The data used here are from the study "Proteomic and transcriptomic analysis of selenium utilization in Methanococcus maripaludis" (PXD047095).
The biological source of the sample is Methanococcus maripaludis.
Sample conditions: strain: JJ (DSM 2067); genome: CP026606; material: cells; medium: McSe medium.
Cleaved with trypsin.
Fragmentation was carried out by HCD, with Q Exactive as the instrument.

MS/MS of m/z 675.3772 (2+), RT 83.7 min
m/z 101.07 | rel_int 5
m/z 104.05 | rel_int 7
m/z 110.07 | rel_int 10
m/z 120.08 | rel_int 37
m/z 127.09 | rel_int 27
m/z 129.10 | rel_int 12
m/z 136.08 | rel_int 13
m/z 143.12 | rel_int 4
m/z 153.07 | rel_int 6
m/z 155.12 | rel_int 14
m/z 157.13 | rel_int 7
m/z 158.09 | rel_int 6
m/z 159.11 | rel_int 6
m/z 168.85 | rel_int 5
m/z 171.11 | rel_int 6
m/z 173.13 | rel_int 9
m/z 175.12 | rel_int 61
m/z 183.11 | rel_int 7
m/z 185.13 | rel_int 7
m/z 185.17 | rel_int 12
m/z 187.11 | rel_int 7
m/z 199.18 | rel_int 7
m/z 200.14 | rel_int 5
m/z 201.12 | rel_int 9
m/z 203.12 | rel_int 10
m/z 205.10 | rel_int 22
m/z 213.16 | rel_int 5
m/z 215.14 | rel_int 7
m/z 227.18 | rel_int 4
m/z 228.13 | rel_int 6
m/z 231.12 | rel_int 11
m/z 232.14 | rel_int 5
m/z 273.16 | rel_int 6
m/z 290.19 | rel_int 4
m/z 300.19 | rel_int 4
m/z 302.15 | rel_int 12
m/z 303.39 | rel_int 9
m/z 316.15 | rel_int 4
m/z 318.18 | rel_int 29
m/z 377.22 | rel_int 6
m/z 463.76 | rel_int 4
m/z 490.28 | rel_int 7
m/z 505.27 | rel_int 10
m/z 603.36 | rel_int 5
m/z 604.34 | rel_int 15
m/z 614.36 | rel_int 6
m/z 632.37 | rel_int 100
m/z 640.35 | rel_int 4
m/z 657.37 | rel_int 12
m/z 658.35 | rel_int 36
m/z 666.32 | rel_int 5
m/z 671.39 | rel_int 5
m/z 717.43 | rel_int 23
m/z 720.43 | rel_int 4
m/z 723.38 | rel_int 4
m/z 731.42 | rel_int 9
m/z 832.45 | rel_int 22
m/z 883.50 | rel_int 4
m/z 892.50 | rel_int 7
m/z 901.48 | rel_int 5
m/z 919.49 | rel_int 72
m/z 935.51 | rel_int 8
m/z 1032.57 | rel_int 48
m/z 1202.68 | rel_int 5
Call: unknown
Neutral mass: 1348.740 Da